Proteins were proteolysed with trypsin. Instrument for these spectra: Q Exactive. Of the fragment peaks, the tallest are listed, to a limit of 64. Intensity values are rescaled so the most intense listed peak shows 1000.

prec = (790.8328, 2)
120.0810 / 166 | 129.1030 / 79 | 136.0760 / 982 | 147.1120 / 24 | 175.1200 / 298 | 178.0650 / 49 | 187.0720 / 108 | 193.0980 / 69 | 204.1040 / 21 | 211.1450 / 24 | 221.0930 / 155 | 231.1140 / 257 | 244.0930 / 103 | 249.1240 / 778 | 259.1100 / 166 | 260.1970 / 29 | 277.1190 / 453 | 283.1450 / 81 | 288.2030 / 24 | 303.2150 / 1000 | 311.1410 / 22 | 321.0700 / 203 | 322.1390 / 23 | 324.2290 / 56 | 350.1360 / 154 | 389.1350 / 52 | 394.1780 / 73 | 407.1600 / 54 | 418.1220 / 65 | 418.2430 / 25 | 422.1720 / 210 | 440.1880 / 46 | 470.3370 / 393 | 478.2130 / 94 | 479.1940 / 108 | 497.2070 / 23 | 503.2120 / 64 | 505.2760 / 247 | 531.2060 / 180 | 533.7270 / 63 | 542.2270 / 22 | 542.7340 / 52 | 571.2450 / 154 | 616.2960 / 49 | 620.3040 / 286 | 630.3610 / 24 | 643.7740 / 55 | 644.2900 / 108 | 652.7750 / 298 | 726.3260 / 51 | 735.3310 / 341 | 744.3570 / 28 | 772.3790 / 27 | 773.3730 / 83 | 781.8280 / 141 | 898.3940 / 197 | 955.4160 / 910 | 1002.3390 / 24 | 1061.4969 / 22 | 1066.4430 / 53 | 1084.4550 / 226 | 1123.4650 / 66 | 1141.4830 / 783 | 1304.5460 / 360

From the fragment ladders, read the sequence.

The precursor at m/z 790.8328 with charge 2+ has a neutral mass of 1579.651 Da.

y ions read from the C-terminal end; the starting point is water plus a proton (19.018):
y1 175.1200: +156.1022 = R
y2 303.2150: +128.0950 = K
y3 418.2430: +115.0280 = D
y4 505.2760: +87.0330 = S
y5 620.3040: +115.0280 = D
y6 735.3310: +115.0270 = D
y7 898.3940: +163.0630 = Y
y8 955.4160: +57.0220 = G
y9 1084.4550: +129.0390 = E
y10 1141.4830: +57.0280 = G
y11 1304.5460: +163.0630 = Y
Beyond the last y ion, up to the whole peptide (MH+): 276.11 = a gap that fits E + F (order open)

Start at 1.007 (a proton) and follow the b series from the N-terminus:
b2 277.1190: +276.1117 = a gap that fits E + F (order open)
b3 440.1880: +163.0690 = Y
b4 497.2070: +57.0190 = G

The steps fix <276.1117>YGEGYDDSDKR, where a mass stands for residues that they leave open.

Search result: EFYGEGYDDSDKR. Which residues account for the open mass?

Gap 276.1117 -> EF (276.111)
Peptide mass: 1579.643 Da (calculated).

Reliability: 99%
Peak annotations:
ion	m/z
y2+	303.2150
imm(Y)	136.0760
y8+	955.4160
y10+	1141.4830
a2+	249.1240
b2+	277.1190
y11+	1304.5460
y6+	735.3310
y1+	175.1200
y11++	652.7750
y5+	620.3040
y4+	505.2760
y9+	1084.4550
b3-H2O+	422.1720
y7+	898.3940
b2-H2O+	259.1100
imm(F)	120.0810
int. YG	221.0930
int. YGE	350.1360
y10++	571.2450
precursor-H2O++	781.8280
b4-H2O+	479.1940
int. GE	187.0720
int. GEG	244.0930
y8++	478.2130
int. FY-CO	283.1450
int. YG-CO	193.0980
y10-H2O+	1123.4650
y9-H2O++	533.7270
y11-H2O++	643.7740
int. YGEG	407.1600
y9-H2O+	1066.4430
y9++	542.7340
b3+	440.1880
y3+	418.2430
b4+	497.2070
int. FY	311.1410